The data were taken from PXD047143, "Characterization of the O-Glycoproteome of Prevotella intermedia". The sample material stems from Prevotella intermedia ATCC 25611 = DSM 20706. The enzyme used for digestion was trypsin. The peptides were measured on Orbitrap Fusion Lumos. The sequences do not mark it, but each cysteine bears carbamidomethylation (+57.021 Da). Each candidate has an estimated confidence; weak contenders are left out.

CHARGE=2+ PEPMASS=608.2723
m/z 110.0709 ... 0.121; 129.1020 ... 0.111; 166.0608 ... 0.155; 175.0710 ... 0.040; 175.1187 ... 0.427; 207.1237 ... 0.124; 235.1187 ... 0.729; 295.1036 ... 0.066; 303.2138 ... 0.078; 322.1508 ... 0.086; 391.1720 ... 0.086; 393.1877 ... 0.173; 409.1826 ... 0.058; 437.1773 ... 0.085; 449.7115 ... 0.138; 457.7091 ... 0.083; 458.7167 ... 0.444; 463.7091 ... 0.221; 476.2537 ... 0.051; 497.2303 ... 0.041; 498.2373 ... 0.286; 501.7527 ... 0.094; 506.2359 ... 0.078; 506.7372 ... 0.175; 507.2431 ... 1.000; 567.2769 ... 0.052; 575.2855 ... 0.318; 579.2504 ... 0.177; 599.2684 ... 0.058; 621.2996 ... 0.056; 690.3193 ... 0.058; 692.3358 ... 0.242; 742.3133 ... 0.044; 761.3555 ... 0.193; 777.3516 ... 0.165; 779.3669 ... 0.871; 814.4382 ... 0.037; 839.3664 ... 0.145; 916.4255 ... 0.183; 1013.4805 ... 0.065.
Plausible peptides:
1. SDPHSLGEW(+31.99)R, good
Formula: C51H74N16O19
Calculated monoisotopic mass: 1214.5316 Da
Error: -1.3 ppm
Bonds covered: 7 of 9
Precursor neutral mass: 1214.530 Da
Order not shown by the fragments: S1-D2, G7-E8
Ions assigned:
110.0709 → immonium H
175.0710 → a2+
175.1187 → y1+
207.1237 → internal PH-CO
235.1187 → internal PH
322.1508 → internal PHS
393.1877 → y2+
409.1826 → a4+
437.1773 → b4+
449.7115 → y7-H2O++
458.7167 → y7++
498.2373 → y8-H2O++
507.2431 → y8++
579.2504 → y4+
599.2684 → parent-H2O++
621.2996 → internal PHSLGE
692.3358 → y5+
761.3555 → y6-H2O+
779.3669 → y6+
916.4255 → y7+
1013.4805 → y8+